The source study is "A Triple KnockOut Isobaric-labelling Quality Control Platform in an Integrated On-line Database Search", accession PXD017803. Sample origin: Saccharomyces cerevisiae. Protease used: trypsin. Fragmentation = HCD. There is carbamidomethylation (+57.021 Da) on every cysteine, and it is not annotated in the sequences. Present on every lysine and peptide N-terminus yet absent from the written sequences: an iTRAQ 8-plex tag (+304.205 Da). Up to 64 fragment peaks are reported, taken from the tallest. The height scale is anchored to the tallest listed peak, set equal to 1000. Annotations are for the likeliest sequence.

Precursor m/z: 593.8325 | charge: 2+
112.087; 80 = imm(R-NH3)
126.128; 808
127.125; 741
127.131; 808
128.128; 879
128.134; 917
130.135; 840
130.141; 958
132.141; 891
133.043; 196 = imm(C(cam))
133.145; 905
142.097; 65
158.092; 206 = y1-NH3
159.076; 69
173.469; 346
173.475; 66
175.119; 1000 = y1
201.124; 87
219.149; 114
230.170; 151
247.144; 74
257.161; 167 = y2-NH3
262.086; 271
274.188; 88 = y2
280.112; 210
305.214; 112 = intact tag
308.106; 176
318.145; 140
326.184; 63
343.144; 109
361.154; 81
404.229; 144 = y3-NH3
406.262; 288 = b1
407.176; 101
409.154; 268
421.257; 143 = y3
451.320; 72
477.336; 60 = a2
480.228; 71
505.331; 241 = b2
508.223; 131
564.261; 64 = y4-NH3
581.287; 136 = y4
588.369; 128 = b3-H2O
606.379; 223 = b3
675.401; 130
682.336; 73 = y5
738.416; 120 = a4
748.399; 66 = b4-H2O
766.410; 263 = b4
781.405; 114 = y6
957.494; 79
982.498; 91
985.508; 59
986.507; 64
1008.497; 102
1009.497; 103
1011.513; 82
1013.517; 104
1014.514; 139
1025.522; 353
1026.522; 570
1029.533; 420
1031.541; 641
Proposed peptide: TVTCFVR 99%
Elemental formula: C45[13C]7H87N14[15N]O14S; Source protein: T-complex protein 1 subunit epsilon (CCT5, P40413); Location: 403-409; Protein's organism: Saccharomyces cerevisiae